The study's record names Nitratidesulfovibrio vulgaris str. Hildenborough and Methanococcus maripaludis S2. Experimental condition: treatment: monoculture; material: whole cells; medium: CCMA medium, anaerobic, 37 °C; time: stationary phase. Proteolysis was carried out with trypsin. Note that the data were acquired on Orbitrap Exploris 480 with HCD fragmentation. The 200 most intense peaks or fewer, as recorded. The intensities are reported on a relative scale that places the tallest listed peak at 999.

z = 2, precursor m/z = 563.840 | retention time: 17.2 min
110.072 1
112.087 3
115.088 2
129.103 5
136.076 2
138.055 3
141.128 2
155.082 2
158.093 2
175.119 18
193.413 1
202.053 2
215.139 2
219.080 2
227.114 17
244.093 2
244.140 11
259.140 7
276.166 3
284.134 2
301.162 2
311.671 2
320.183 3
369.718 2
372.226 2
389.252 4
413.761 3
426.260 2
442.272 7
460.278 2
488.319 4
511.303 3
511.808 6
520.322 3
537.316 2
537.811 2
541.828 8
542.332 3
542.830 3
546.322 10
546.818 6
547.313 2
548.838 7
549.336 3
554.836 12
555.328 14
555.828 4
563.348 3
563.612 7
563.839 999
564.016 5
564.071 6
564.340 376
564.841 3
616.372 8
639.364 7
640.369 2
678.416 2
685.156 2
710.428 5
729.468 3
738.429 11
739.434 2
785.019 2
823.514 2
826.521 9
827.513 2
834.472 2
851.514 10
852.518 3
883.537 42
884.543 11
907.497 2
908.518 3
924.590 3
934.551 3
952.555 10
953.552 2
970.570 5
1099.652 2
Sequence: SRGPIQVLTR, probability 99%
Mods: none; Explained intensity: 93%; Backbone bonds with an ion: 9 of 9; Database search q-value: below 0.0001; Neutral mass: 1125.665 Da
Peak identities: 175.12: y(1); 276.17: y(2); 389.25: y(3); 488.32: y(4); 616.37: y(5); 729.47: y(6); 826.52: y(7); 413.76: y(7)^2; 883.54: y(8); 442.27: y(8)^2; 520.32: y(9)^2; 244.14: b(2); 301.16: b(3); 511.30: b(5); 639.36: b(6); 320.18: b(6)^2; 738.43: b(7); 369.72: b(7)^2; 851.51: b(8); 426.26: b(8)^2; 952.56: b(9); 158.09: y(1)-NH3; 259.14: y(2)-NH3; 372.23: y(3)-NH3; 511.81: y(9)-NH3^2; 227.11: b(2)-NH3; 284.13: b(3)-NH3; 311.67: b(6)-NH3^2; 934.55: b(9)-H2O; 710.43: a(7); 823.51: a(8); 554.84: precursor-H2O^2; 555.33: precursor-NH3^2; 563.84: precursor^2; 155.08: int(GP); 215.14: int(LT); 112.09: imm. R-NH3; 555.83: precursor-NH3^2 iso1; 564.34: precursor^2 iso1; 564.84: precursor^2 iso2; 640.37: b(6) iso1; 739.43: b(7) iso1; 852.52: b(8) iso1; 884.54: y(8) iso1; 953.55: b(9) iso1